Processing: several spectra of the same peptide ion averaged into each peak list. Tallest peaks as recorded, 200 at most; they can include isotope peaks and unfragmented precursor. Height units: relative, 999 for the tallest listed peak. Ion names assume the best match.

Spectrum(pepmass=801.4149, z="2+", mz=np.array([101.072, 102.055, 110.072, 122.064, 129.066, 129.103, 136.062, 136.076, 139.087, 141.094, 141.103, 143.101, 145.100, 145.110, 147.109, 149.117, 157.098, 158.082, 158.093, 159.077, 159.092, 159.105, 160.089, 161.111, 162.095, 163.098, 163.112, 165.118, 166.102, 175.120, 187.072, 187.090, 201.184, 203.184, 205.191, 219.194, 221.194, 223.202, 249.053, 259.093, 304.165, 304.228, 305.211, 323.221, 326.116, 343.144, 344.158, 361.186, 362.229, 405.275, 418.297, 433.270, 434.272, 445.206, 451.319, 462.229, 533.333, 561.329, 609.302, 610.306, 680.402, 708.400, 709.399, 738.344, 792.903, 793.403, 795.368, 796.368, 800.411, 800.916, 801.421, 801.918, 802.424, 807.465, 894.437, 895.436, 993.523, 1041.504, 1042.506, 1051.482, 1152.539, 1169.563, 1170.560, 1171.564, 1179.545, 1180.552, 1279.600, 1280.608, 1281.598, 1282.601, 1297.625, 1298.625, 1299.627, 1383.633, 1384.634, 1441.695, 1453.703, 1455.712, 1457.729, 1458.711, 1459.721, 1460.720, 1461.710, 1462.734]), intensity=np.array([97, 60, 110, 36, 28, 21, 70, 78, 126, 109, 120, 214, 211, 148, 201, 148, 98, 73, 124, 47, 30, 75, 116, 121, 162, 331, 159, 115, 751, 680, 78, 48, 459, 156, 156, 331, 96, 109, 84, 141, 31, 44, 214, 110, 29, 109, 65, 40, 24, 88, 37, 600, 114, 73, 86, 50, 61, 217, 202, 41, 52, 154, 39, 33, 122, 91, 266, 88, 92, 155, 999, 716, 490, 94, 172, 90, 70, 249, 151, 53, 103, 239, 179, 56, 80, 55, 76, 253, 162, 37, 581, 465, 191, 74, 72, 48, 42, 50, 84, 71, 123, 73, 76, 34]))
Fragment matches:
* 175.120 = y1+
* 304.165 = y2+
* 361.186 = y3+
* 462.229 = y4+
* 609.302 = y5+
* 738.344 = y6+
* 795.368 = y7+
* 894.437 = y8+
* 1041.504 = y9+
* 1169.563 = y10+
* 433.270 = b1+
* 561.329 = b2+
* 708.400 = b3+
* 807.465 = b4+
* 993.523 = b6+
* 158.093 = y1-NH3+
* 344.158 = y3-NH3+
* 445.206 = y4-NH3+
* 1152.539 = y10-NH3+
* 405.275 = a1+
* 533.333 = a2+
* 680.402 = a3+
* 792.903 = precursor-NH3++
* 801.421 = precursor++
* 101.072 = Imm-Q
* 102.055 = Imm-E
* 305.211 = intact tag
* 434.272 = b1+ iso1
* 610.306 = y5+ iso1
* 709.399 = b3+ iso1
* 793.403 = precursor-NH3++ iso1
* 796.368 = y7+ iso1
* 801.918 = precursor++ iso1
* 802.424 = precursor++ iso2
* 895.436 = y8+ iso1
* 1042.506 = y9+ iso1
* 1170.560 = y10+ iso1
* 1171.564 = y10+ iso2
Match: [+304.2054]-QQFVGEFTGER
Est. probability: 99%
Monoisotopic mass: 1600.8152 Da | Cleavages seen: 10 of 10 | Source protein: tRNA hydroxylation protein P (trhP, P76403) | Location: 360-370 | Species: Escherichia coli

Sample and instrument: Sampled organism(s): Escherichia coli. Fragmentation mode: HCD.